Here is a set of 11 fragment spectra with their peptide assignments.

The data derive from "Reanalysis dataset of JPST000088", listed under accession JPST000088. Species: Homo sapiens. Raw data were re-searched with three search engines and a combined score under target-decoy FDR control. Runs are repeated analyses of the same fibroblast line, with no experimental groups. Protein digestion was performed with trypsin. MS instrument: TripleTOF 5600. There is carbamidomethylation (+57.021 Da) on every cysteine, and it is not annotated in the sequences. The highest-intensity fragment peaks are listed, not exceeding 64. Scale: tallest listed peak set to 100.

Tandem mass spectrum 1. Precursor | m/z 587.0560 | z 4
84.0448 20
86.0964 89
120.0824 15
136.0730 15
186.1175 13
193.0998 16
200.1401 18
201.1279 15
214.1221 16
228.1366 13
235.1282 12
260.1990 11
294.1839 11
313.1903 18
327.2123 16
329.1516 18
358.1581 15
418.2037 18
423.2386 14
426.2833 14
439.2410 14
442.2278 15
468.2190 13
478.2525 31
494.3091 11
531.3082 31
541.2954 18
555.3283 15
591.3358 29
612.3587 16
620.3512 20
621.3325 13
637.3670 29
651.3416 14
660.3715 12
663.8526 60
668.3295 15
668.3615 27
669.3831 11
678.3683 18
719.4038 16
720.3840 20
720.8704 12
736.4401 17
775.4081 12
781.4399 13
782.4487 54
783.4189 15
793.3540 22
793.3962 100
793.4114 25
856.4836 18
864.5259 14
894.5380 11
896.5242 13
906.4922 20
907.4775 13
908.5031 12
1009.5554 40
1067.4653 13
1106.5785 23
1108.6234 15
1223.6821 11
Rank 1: RFSSLSDLIGYYSHVSCLLK
Est. probability: 0.90
Ions assigned: imm L/I (86.0964) | imm F (120.0824) | y2 (260.1990) | b4 (478.2525) | b5 (591.3358) | y5 (620.3512) | b6 (678.3683) | y12^2+ (720.3840) | b7 (793.3962) | y7 (856.4836) | b8 (906.4922) | y9 (1106.5785)

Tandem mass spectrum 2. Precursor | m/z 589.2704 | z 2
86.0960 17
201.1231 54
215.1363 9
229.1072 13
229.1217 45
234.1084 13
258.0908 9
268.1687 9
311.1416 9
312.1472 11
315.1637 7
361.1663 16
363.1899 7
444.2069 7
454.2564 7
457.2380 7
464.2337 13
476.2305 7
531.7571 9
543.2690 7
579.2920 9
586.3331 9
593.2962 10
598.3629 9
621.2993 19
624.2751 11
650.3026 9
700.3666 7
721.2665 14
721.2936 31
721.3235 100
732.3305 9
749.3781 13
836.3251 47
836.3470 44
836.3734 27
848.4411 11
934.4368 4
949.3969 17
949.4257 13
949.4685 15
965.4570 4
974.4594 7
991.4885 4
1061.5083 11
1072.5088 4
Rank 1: DLIDPCTSEK
Est. probability: 0.99
Ions assigned: imm L/I (86.0960) | a2 (201.1231) | b2 (229.1217) | int PC (258.0908) | y6^2+ (361.1663) | y3 (363.1899) | b4 (457.2380) | y4 (464.2337) | y9^2+ (531.7571) | y5 (624.2751) | y6 (721.3235) | y7 (836.3470) | y8 (949.4257)

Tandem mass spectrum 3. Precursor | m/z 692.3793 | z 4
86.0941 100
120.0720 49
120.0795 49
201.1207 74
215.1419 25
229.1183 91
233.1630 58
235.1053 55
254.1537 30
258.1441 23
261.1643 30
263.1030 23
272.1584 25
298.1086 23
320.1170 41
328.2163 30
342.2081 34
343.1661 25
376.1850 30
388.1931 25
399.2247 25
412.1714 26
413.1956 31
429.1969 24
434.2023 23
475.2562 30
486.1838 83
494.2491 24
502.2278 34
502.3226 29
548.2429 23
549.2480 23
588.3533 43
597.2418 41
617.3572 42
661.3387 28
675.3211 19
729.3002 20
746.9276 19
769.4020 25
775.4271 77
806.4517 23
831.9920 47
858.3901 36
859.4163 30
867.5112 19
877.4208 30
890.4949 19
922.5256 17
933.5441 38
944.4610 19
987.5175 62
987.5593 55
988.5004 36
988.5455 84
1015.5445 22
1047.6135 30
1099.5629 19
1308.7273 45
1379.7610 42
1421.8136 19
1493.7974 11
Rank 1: DIVFLVDGSSALGLANFNAIRDFIAK
Est. probability: 0.90
Ions assigned: imm L/I (86.0941) | imm F (120.0795) | a2 (201.1207) | b2 (229.1183) | b4 (475.2562) | b5 (588.3533) | y13^2+ (746.9276) | y14^2+ (775.4271) | y15^2+ (831.9920) | y16^2+ (867.5112) | y8 (933.5441) | y9 (1047.6135) | y11 (1308.7273) | y12 (1379.7610)

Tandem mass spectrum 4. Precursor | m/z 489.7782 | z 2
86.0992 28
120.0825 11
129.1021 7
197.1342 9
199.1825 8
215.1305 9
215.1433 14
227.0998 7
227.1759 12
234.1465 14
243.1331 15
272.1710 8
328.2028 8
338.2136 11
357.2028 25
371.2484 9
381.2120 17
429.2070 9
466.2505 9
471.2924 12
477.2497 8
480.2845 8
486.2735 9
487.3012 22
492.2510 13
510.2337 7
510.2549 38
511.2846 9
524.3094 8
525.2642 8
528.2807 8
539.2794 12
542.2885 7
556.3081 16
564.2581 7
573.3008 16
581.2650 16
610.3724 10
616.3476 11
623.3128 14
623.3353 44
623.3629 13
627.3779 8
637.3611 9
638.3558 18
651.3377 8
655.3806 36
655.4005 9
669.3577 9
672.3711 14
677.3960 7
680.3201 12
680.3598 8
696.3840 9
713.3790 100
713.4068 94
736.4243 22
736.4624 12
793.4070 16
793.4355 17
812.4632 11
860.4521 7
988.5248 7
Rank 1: ELIIEFSK
Est. probability: 0.99
Ions assigned: imm F (120.0825) | y1-H2O (129.1021) | y2 (234.1465) | b2 (243.1331) | y3 (381.2120) | y4-H2O (492.2510) | y4 (510.2549) | y5 (623.3353) | y6 (736.4243)

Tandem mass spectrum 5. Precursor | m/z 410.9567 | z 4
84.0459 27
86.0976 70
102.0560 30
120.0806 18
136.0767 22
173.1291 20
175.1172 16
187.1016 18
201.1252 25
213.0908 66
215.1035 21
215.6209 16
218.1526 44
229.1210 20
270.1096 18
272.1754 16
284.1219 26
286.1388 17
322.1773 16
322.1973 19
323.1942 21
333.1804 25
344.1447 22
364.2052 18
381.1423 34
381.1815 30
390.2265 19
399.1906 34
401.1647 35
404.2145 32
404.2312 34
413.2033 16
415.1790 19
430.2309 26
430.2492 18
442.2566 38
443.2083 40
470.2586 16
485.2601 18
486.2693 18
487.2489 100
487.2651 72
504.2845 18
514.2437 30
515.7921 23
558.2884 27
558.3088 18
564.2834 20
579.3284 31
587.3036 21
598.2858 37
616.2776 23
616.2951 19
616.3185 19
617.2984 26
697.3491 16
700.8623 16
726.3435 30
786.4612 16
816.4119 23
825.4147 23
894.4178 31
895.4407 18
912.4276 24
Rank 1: VDIDAPDVSIEGPDAK
Est. probability: 0.99
Ions assigned: imm E-H2O (84.0459) | imm L/I (86.0976) | imm E (102.0560) | y2-NH3 (201.1252) | b2 (215.1035) | y4^2+ (215.6209) | y2 (218.1526) | int GPD (270.1096) | y3 (333.1804) | int DID (344.1447) | int PDVS (399.1906) | y4-NH3 (413.2033) | y4 (430.2309) | b4 (443.2083) | y5 (487.2489) | b5 (514.2437) | y11^2+ (564.2834) | y6-H2O (598.2858) | y6 (616.2951) | b7 (726.3435) | y8 (816.4119) | b8 (825.4147) | b9-H2O (894.4178) | b9 (912.4276)

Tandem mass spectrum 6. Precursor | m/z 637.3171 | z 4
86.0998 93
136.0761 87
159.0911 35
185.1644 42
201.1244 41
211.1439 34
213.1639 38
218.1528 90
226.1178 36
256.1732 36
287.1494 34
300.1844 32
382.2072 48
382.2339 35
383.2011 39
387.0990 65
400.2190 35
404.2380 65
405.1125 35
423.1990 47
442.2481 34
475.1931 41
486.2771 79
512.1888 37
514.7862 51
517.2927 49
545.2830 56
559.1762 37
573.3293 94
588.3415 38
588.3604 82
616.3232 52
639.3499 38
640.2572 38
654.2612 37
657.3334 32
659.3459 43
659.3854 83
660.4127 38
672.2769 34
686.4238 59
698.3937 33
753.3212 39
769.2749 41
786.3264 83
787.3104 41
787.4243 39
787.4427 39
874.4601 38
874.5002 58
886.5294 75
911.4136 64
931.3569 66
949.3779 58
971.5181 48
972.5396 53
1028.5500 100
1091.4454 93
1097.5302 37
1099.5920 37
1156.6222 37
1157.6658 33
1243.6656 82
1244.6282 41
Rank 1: EDCPGLNYAALVSGAGPSQAALWAK
Est. probability: 0.99
Ions assigned: imm Y (136.0761) | imm W (159.0911) | y2-NH3 (201.1244) | y2 (218.1528) | int AGP (226.1178) | int PGLN (382.2072) | b3-H2O (387.0990) | b3 (405.1125) | int AALW (442.2481) | y9^2+ (486.2771) | y10^2+ (514.7862) | b5 (559.1762) | y5 (588.3415) | b6-H2O (654.2612) | y6 (659.3854) | b6 (672.2769) | b7-NH3 (769.2749) | y7 (787.4427) | b8-H2O (931.3569) | b8 (949.3779) | y9 (971.5181) | y10 (1028.5500) | b10 (1091.4454) | y11 (1099.5920) | y12 (1156.6222) | y13 (1243.6656)

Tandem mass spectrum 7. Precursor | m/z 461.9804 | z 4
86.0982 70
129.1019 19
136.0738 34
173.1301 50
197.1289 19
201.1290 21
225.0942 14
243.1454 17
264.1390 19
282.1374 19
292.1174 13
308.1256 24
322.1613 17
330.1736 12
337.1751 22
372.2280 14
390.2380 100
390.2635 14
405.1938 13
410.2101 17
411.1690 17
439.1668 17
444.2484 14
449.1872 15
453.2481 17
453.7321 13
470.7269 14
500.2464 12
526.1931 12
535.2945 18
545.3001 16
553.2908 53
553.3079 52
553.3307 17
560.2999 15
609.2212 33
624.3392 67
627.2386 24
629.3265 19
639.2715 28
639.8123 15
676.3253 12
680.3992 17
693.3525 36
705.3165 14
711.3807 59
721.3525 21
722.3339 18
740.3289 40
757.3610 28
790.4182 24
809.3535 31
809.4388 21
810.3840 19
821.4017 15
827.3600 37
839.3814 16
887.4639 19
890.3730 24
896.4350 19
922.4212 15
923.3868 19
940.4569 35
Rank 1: LSLEGDHSTPPSAYGSVK
Est. probability: 0.90
Ions assigned: imm L/I (86.0982) | y1-H2O (129.1019) | imm Y (136.0738) | a2 (173.1301) | b2 (201.1290) | int YGS (308.1256) | y4-H2O (372.2280) | y4 (390.2380) | y9^2+ (453.2481) | b9^2+ (470.7269) | y5-H2O (535.2945) | y5 (553.2908) | y6 (624.3392) | y7-H2O (693.3525) | y7 (711.3807) | y15-H2O^2+ (757.3610) | y8-H2O (790.4182) | b8-H2O (821.4017) | b8 (839.3814) | y9-H2O (887.4639) | b9-H2O (922.4212) | b9 (940.4569)

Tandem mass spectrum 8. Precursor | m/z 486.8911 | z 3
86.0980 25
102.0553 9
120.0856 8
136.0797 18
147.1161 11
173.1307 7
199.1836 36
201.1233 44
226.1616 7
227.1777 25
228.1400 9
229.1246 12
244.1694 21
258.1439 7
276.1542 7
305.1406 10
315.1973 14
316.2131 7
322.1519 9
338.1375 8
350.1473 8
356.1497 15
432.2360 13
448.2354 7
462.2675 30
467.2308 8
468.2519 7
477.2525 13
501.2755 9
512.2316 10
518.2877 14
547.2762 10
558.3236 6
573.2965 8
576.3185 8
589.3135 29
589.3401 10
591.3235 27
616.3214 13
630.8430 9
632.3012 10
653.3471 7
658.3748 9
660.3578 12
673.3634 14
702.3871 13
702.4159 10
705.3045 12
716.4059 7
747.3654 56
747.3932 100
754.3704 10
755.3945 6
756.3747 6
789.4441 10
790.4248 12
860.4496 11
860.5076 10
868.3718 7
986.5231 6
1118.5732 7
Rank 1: WYPEEYEFAPK
Est. probability: 0.90
Ions assigned: imm E (102.0553) | y2 (244.1694) | y3 (315.1973) | a2 (322.1519) | b2 (350.1473) | y4 (462.2675) | y5-H2O (573.2965) | y5 (591.3235) | y6 (754.3704)

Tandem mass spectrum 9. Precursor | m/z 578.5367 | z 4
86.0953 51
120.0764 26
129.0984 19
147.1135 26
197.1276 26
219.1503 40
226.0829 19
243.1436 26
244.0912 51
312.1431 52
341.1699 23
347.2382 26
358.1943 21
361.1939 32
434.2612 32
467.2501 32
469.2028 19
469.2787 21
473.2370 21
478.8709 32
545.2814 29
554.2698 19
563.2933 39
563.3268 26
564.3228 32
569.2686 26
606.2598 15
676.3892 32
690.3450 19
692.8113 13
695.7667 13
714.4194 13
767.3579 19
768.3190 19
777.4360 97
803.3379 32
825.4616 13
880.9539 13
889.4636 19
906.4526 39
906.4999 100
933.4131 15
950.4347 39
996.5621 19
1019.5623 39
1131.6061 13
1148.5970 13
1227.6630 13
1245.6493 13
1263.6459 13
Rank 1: QLDQCSAFVNEIETIESSLK
Est. probability: 0.90
Ions assigned: imm L/I (86.0953) | y1 (147.1135) | y4 (434.2612) | y6 (676.3892) | y7 (777.4360) | b7 (803.3379) | y8-NH3 (889.4636) | y9 (1019.5623) | y10 (1148.5970)

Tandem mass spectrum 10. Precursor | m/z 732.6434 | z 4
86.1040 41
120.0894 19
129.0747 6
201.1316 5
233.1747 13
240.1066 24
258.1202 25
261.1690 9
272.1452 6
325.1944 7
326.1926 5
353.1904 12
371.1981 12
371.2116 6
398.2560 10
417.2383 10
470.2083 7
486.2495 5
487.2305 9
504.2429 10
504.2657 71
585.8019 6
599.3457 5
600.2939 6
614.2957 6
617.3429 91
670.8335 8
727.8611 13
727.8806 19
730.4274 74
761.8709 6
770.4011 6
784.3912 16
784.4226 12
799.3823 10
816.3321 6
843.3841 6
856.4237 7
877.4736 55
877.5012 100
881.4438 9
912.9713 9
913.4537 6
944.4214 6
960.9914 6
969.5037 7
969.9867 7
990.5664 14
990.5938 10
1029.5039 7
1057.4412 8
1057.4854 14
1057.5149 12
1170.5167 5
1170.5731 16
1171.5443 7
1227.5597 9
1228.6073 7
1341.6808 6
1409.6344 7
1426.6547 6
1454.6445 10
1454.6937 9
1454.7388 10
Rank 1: EQLPESAYMHQLLGLNLLFLLSQNR
Est. probability: 0.90
Ions assigned: b3-H2O (353.1904) | b3 (371.1981) | y4-H2O (486.2495) | y4-NH3 (487.2305) | y4 (504.2429) | y5 (617.3429) | y6 (730.4274) | b13-H2O^2+ (761.8709) | b14^2+ (799.3823) | y7 (877.5012) | b16^2+ (912.9713) | b17-NH3^2+ (960.9914) | b17^2+ (969.5037) | y8 (990.5664) | b12-H2O (1409.6344)

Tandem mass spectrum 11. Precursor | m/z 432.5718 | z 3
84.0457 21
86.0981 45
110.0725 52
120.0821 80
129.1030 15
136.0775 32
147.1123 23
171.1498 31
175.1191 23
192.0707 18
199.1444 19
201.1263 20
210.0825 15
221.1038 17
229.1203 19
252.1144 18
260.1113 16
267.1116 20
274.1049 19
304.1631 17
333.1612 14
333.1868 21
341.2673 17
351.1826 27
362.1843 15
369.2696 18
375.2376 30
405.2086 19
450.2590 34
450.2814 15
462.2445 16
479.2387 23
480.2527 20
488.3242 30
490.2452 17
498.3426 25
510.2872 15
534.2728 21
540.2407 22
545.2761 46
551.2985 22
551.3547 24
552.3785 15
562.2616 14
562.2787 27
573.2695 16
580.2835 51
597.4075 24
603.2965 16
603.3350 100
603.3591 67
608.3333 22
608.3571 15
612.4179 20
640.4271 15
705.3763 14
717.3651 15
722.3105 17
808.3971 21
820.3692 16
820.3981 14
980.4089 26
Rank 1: HNVQTLDIISR
Est. probability: 0.99
Ions assigned: imm Q-NH3 (84.0457) | imm L/I (86.0981) | imm H (110.0725) | y1 (175.1191) | b3-H2O (333.1612) | b3 (351.1826) | y3 (375.2376) | b4 (479.2387) | y4 (488.3242) | b5-H2O (562.2787) | b5 (580.2835) | y5 (603.3350) | b7 (808.3971)